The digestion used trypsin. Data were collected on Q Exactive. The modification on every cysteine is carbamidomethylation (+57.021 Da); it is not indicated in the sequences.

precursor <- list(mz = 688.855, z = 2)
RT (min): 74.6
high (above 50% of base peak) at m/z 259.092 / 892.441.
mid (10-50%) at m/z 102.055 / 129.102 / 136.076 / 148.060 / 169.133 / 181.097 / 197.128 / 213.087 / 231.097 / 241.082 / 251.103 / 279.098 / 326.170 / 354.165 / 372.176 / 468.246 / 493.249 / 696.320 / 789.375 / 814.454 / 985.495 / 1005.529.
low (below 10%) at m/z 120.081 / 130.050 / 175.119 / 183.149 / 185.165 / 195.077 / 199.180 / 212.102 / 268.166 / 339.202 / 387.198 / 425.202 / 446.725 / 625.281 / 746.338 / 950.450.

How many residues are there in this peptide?
Residue count: 12.

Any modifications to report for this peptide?
Modifications to report: none.

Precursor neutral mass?
It is 1375.695 Da, since (m/z − 1.00728) × 2 gives that value.

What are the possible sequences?
EEIIPVAAEYDK (probable)

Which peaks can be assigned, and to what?
  102.055 a1
  129.102 y1-H2O
  136.076 immonium Y
  169.133 int PV-CO
  197.128 int PV
  231.097 a2
  241.082 b2-H2O
  251.103 int YD-CO
  259.092 b2
  268.166 int PVA
  279.098 int YD
  339.202 int PVAA
  354.165 b3-H2O
  372.176 b3
  425.202 y3
  446.725 y8++
  468.246 int PVAAE
  625.281 y5
  696.320 y6
  892.441 y8
  1005.529 y9

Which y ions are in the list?
y3, y5, y6, y8 and y9.

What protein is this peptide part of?
Medium-chain specific acyl-CoA dehydrogenase, mitochondrial (ACADM, P11310), residues 58 to 69.

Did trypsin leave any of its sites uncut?
There are none.